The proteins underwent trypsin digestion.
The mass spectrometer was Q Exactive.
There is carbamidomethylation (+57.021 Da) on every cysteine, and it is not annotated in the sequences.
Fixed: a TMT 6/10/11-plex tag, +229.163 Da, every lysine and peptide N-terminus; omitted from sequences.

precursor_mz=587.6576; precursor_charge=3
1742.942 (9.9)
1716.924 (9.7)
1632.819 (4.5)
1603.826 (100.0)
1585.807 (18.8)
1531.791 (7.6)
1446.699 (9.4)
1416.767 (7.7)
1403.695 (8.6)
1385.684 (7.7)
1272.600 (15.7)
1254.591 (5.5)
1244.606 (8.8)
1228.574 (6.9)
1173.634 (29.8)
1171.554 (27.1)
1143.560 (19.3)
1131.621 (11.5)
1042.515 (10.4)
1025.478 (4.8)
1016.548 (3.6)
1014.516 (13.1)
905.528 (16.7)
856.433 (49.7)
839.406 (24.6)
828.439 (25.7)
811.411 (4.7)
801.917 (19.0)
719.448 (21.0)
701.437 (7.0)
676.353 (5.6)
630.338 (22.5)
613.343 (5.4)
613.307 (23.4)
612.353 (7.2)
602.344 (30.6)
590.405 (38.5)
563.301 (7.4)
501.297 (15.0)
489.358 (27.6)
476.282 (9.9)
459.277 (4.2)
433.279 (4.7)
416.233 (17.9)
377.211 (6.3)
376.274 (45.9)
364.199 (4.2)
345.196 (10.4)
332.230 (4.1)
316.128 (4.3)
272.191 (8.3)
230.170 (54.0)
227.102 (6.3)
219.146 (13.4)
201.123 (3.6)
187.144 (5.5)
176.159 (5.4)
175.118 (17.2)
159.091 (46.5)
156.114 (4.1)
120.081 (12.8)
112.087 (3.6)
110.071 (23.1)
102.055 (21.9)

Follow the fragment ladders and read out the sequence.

In neutral form, the 3+ precursor at m/z 587.6576 has a mass of 1759.951 Da.

The y series is read from the C-terminus and starts from water plus a proton (19.018):
y1 376.274: +357.256 = K(+229.16)
y2 489.358: +113.084 = L/I
y3 590.405: +101.047 = T
y4 719.448: +129.043 = E
y5 905.528: +186.080 = W
y7 1131.621: +226.093 = a gap, perhaps E + P
y9 1416.767: +285.146 = a gap, perhaps E + R, or V + W
Intact peptide (MH+) less the final y ion: 344.19 = D with the terminal +229.16

b ladder (N-terminus first), start = proton (1.007):
b1 345.196: +344.189 = D with the terminal +229.16
b2 501.297: +156.101 = R
b3 630.338: +129.041 = E
b5 856.433: +226.095 = a gap, perhaps E + P
b6 1042.515: +186.082 = W
b7 1171.554: +129.039 = E
b8 1272.600: +101.046 = T
b9 1385.684: +113.084 = L/I
Mass difference, last b ion to MH+ minus H2O: 357.26 = K(+229.16)

So far the sequence reads DRE[gap 226.095]WETLK, with masses in place of the unread parts. Mass does not tell L from I, so L stands for either.

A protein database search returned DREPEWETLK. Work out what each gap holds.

226.095: PE, 226.095 by calculation
Whole peptide: calculated 1759.951 Da, measured 1759.951.

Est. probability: 99%
Fragment matches: 376.27: y1 | 489.36: y2 | 590.41: y3 | 719.45: y4 | 905.53: y5 | 1131.62: y7 | 1416.77: y9 | 345.20: b1 | 501.30: b2 | 630.34: b3 | 364.20: b4^2 | 856.43: b5 | 1042.52: b6 | 1171.55: b7 | 1272.60: b8 | 1385.68: b9 | 701.44: y4-H2O | 613.31: b3-NH3 | 839.41: b5-NH3 | 1025.48: b6-NH3 | 1254.59: b8-H2O | 602.34: a3 | 828.44: a5 | 1014.52: a6 | 1143.56: a7 | 1244.61: a8 | 227.10: int(EP) | 316.13: int(EW) | 102.06: immonium E | 112.09: immonium R-NH3 | 159.09: immonium W | 230.17: whole tag